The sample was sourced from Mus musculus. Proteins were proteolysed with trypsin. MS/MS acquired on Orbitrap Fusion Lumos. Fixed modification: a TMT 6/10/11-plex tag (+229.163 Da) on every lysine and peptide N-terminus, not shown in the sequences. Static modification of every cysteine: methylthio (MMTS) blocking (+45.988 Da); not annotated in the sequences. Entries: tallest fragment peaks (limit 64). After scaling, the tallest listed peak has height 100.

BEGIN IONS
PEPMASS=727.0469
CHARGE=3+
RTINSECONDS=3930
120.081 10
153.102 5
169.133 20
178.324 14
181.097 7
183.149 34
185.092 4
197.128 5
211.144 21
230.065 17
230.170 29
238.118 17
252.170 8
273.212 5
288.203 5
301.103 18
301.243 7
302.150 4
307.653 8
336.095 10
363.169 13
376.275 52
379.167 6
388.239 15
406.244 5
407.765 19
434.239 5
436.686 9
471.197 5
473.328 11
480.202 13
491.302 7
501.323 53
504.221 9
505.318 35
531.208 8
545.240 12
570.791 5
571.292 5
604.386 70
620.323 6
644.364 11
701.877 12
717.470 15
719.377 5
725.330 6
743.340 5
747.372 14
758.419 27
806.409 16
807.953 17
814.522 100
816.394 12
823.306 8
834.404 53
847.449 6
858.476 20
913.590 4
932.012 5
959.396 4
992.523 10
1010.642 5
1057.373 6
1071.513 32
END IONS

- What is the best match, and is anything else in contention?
    GTIPCSPGT[+79.9663]PVPIVEK (95%)

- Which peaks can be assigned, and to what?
  169.133 = int. PV-CO, 183.149 = int. IP-CO, 185.092 = int. SP, 197.128 = int. PV, 211.144 = int. IP, 230.170 = tag ion, 336.095 = int. PGT[+79.9663], 376.275 = y1+, 388.239 = b2+, 407.765 = y5++, 473.328 = a3+, 501.323 = b3+, 505.318 = y2+, 604.386 = y3+, 717.470 = y4+, 719.377 = a5+, 747.372 = b5+, 806.409 = a6+, 814.522 = y5+, 816.394 = b6-H2O+, 834.404 = b6+, 913.590 = y6+, 1010.642 = y7+, 1071.513 = b9-H3PO4+

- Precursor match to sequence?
  The calculated m/z equals 727.0485; accordingly, the error equals -2.1 ppm.

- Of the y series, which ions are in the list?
  y1, y2, y3, y4, y5, y6 and y7.

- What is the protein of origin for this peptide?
  Xin actin-binding repeat-containing protein 2 (Xirp2, Q4U4S6), residues 2935 to 2950.